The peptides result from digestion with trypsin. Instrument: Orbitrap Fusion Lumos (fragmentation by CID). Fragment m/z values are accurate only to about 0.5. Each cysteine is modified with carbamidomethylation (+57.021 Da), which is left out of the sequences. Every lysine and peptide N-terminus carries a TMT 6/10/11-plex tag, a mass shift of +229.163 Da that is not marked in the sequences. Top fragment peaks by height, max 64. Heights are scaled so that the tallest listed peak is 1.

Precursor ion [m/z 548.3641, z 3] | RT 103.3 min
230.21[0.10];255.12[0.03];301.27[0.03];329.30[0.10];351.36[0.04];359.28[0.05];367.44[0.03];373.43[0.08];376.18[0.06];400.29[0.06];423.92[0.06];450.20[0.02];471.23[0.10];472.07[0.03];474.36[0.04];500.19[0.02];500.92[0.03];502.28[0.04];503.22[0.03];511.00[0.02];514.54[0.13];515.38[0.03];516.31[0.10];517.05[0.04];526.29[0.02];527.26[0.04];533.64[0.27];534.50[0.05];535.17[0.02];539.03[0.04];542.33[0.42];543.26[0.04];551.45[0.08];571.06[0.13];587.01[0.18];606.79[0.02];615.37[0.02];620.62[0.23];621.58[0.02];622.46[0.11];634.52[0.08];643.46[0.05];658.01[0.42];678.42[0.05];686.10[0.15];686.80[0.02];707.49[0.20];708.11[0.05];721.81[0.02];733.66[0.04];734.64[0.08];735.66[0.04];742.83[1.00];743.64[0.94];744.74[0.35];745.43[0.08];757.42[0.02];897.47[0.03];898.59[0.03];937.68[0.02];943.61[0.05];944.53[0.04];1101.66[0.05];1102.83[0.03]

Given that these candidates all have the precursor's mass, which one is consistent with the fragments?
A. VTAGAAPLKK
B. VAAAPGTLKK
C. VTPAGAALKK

Select B (VAAAPGTLKK).

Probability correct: 99%
Fragment ions: 658.01 y9²⁺ | 542.33 b4 | 587.01 y7²⁺ | 622.46 y8²⁺ | 329.30 b1 | 471.23 b3 | 551.45 y6²⁺ | 634.52 b9²⁺ | 376.18 y1 | 400.29 b2 | 1101.66 y6 | 678.42 b6-H2O | 733.66 y2 | 543.26 b4+i | 472.07 b3+i | 1102.83 y6+i | 301.27 a1